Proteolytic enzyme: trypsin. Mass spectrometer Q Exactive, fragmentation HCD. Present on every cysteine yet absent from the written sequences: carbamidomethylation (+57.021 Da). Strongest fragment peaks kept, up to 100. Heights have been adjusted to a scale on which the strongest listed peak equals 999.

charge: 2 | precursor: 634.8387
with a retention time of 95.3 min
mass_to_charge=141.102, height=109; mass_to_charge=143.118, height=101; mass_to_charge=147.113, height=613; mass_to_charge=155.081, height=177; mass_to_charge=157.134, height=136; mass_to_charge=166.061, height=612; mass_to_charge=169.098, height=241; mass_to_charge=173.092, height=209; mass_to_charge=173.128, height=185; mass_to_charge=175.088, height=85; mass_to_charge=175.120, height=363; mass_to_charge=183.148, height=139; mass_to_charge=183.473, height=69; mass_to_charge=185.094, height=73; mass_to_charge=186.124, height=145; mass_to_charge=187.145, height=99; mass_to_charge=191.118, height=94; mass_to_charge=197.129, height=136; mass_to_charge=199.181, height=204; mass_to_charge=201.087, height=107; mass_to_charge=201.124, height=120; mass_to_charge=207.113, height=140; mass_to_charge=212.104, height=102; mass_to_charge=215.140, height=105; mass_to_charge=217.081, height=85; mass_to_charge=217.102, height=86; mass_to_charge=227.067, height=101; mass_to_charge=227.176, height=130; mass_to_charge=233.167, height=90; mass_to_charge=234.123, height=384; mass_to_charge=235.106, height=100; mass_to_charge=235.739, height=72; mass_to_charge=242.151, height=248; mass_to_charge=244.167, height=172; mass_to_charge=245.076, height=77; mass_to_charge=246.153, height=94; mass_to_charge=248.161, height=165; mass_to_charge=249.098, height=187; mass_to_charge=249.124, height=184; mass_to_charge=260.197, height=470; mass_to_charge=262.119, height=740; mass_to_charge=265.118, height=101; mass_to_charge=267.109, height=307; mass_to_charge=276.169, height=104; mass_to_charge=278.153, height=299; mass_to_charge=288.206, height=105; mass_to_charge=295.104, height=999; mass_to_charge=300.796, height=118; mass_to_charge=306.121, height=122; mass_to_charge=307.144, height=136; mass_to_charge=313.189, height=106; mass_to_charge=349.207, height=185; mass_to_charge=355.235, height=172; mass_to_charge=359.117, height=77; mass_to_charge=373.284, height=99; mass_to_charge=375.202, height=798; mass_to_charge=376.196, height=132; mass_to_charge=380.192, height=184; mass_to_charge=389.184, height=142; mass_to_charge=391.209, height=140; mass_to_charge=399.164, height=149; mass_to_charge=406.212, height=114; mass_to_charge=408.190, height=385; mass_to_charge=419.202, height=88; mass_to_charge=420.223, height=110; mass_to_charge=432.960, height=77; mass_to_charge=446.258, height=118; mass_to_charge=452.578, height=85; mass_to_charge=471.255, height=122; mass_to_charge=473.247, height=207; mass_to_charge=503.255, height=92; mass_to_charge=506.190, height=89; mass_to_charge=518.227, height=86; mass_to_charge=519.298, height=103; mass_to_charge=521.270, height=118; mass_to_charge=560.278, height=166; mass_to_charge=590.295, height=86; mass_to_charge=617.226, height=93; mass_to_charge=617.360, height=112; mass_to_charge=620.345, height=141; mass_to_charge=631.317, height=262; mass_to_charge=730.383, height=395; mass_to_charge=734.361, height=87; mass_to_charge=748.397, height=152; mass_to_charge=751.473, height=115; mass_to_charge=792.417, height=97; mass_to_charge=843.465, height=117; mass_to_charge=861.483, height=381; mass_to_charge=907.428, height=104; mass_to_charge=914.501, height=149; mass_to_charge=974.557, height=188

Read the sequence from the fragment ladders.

The uncharged mass of the precursor at m/z 634.8387 (2+) is 1267.663 Da.

The y series goes from the C-terminus, and its starting value is water plus a proton (19.018):
y1 147.113: +128.095 = K
y2 278.153: +131.040 = M
y3 406.212: +128.059 = Q
y4 519.298: +113.086 = L/I
y5 620.345: +101.047 = T
y6 748.397: +128.052 = Q
y7 861.483: +113.086 = L/I
y8 974.557: +113.074 = L/I
How far from the last y ion to MH+? 294.11 = perhaps F + M(+15.99), or M + Y (order unknown)

The b ions, taken from the N-terminus, build up from a proton (1.007):
b1 166.061: +165.054 = H with the terminal +27.99
b2 295.104: +129.043 = E
b3 408.190: +113.086 = L/I
b4 521.270: +113.080 = L/I

It matches [+27.9949]-HEIIQTLQMK, which is 1267.659 Da by calculation. Note that the steps do not separate L from I.

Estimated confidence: highly likely, 90%
Fragment matches: 295.10 b2+; 147.11 y1+; 166.06 b1+; 730.38 y6-H2O+; 408.19 b3+; 861.48 y7+; 267.11 a2+; 278.15 y2+; 631.32 b5-H2O+; 974.56 y8+; 380.19 a3+; 355.24 int IIQ; 748.40 y6+; 389.18 y3-NH3+; 620.35 y5+; 471.26 int QTLQ; 521.27 b4+; 843.47 y7-H2O+; 406.21 y3+; 519.30 y4+; 503.26 b4-H2O+